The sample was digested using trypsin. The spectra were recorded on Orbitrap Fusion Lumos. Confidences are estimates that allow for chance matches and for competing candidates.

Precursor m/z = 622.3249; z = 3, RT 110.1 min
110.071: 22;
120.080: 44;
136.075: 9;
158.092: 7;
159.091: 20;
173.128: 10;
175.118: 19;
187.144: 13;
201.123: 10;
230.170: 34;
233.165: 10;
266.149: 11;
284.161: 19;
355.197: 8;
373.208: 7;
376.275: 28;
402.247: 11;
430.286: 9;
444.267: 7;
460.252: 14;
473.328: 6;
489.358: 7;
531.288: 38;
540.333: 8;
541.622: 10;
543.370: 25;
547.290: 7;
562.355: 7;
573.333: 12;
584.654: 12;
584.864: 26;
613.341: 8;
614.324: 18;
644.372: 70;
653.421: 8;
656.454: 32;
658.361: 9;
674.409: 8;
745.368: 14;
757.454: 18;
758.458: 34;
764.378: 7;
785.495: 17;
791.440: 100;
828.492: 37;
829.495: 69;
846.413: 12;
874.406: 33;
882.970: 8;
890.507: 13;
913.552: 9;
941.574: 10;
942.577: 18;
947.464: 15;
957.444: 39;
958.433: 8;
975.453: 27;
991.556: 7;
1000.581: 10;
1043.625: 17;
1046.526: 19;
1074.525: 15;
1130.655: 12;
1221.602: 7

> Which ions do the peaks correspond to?
y6 791.440
y5 644.372
immonium F 120.080
b9-H2O 957.444
y4 531.288
b8 874.406
b9 975.453
y1 175.118
a10 1046.526
b6 614.324
a9 947.464
b10 1074.525
b7 745.368
y7 890.507
a8 846.413
y3 402.247
y4++ 266.149
internal TV 201.123
internal TV-CO 173.128
b9-NH3 958.433
y8 991.556
b11 1221.602
y1-NH3 158.092

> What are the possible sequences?
AAVRSEMETVFLENLR (0.99)

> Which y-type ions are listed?
y1, y3, y4, y5, y6, y7 and y8.

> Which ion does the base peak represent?
Peak m/z 791.440 -> y6: the last 6 residues (FLENLR), charge 1+.

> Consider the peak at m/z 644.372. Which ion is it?
The peak at m/z 644.372 is the ion y5, which here means the last 5 residues (LENLR), charge 1+.